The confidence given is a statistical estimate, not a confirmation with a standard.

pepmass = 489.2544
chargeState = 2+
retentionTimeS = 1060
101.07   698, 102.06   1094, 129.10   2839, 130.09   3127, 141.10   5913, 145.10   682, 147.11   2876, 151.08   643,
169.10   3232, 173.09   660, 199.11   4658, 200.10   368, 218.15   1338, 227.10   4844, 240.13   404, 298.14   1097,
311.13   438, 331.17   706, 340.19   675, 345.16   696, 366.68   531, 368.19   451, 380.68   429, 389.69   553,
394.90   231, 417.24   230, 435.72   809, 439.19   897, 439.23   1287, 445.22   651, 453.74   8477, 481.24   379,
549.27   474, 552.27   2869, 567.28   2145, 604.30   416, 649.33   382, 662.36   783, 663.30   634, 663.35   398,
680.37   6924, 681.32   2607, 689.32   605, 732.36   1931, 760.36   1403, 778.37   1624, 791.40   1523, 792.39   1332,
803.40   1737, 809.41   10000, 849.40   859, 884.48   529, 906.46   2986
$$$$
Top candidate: no peptide assigned
Measured neutral mass: 976.494 Da

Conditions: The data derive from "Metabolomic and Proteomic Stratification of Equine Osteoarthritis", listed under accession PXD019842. Origin (species): Equus caballus. The sample: material: synovial fluid; extract: ProteoMiner depleted. Proteolytic enzyme: trypsin. These spectra were measured on Q Exactive.